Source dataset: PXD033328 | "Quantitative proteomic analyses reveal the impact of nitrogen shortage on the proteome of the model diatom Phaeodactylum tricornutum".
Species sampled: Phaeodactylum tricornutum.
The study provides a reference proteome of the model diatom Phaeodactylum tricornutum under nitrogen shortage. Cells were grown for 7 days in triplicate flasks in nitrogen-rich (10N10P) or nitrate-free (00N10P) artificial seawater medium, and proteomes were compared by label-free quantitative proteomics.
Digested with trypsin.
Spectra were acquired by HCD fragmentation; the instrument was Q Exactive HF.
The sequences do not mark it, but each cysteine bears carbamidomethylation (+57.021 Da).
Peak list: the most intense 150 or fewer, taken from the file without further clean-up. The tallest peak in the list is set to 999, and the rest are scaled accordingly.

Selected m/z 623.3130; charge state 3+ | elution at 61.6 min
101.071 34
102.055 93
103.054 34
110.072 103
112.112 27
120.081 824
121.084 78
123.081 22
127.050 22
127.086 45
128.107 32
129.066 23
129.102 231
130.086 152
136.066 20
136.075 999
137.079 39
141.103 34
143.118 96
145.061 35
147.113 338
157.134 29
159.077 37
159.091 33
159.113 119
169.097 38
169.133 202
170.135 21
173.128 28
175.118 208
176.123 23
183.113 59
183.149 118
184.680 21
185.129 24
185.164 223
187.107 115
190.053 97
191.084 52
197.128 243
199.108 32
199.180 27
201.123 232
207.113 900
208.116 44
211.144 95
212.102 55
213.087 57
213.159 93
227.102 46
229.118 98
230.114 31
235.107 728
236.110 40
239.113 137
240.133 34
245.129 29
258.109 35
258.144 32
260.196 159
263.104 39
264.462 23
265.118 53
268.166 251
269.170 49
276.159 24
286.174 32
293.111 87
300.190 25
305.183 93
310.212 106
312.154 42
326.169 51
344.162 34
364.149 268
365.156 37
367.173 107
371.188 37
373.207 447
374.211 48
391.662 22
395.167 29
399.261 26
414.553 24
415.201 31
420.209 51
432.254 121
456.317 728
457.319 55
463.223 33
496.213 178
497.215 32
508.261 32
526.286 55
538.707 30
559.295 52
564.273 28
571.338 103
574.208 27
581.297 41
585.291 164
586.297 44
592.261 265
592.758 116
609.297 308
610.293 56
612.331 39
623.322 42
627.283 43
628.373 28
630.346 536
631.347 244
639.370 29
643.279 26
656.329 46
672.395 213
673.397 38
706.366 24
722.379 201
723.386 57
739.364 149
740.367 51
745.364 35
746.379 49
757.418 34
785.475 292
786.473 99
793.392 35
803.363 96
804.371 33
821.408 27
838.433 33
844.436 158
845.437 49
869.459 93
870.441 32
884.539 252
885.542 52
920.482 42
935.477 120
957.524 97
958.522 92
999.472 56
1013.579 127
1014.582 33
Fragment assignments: y1 147.113, y2 276.159, y3 373.207, y3^2 187.107, y5 585.291, y6 656.329, y7 803.363, y9 999.472, b2 239.113, b3 367.173, b4 496.213, b5 609.297, b6 722.379, b7 869.459, y1-18 129.102, y1-17 130.086, y2-18 258.144, y8-64 838.433, y9-64 935.477, b5-17 592.261, b13-18^2 739.364, internal PVM(+15.99) 344.162, internal HQE 395.167, internal PVM(+15.99)A 415.201, internal PVM(+15.99)APD 627.283, imm. Q 101.071, imm. E 102.055, imm. H 110.072, imm. F 120.081, imm. F+i 121.084, y3+i 374.211, b4+i 497.215, y5+i 586.297, b6+i 723.386, y7+i 804.371
Hits: {"THQELIFPVM(+15.99)APDPEK": "99%"}
Modified residues: oxidation on M10
Error: -0.8 ppm
Bonds covered: 12 of 15
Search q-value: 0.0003
Taxon: Phaeodactylum tricornutum
Residues the ladder does not order: T1-H2, P8-V9, P12-D13